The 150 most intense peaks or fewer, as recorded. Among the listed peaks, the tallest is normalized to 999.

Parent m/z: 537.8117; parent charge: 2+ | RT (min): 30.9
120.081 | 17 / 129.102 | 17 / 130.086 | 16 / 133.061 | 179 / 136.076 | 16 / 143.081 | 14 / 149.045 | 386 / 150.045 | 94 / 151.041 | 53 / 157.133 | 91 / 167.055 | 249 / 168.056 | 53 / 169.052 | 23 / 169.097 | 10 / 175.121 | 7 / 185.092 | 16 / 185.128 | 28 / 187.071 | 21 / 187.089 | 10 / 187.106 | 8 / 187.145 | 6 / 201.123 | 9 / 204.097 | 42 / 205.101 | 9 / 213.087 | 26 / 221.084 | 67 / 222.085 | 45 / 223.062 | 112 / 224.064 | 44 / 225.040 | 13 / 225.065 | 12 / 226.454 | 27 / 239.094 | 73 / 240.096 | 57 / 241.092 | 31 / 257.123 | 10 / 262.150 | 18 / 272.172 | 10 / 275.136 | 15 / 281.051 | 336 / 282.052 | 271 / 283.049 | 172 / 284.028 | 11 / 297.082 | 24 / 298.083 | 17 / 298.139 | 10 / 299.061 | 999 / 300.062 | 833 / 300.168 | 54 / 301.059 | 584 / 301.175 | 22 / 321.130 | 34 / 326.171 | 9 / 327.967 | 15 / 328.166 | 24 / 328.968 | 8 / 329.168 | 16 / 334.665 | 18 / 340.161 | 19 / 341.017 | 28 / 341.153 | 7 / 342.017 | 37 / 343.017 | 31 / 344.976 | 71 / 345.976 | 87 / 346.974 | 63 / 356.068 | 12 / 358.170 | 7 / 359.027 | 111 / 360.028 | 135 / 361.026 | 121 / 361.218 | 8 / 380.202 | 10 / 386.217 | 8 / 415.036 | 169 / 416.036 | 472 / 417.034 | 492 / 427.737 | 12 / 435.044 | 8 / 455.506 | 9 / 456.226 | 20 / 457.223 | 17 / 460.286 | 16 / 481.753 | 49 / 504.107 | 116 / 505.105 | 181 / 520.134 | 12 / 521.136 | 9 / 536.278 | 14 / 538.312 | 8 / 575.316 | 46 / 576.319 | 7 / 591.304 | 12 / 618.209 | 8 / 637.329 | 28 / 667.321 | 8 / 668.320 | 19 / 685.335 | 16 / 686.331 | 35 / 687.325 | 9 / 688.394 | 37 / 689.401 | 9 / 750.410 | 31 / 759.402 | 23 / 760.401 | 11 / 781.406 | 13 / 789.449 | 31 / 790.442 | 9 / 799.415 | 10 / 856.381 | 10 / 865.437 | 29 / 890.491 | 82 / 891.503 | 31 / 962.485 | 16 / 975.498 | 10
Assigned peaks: y1 175.121, y2 262.150, y3 361.218, y4 460.286, y5 575.316, y6 688.394, y7 789.449, y8 890.491, b2 185.128, y7-H2O++ 386.217, a2 157.133, y5 iso1 576.319, y6 iso1 689.401
Proposed peptide: AITTLDVVSR
Estimated probability: 0.90
Modified residues: none | Formula: C46H83N13O16 | Calculated monoisotopic mass: 1073.6081 Da | Share of listed intensity explained: 5% | Bond coverage: 8 of 9 | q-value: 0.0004 | Measured neutral mass: 1073.609 Da
Likely also present: IPDITTYPR, 2+, precursor 538.30. Ions: y2 272.172, b3 326.171, y4 536.278, y5 637.329, y6 750.410, y7 865.437, y8 962.485

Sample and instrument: FLAG immunoprecipitation from cell lysates; reduction with TCEP, alkylation with iodoacetamide, trypsin digestion 16 h at 37 °C, C18 cleanup; LC-MS/MS on Orbitrap, Proteome Discoverer results. Sample conditions: organism: Mycobacterium smegmatis; material: cell lysate immunoprecipitate; treatment: anti-FLAG pull-down; time: 12 h growth. The proteins were cleaved with trypsin. The peptide ions were fragmented by HCD; the mass spectrometer was orbitrap.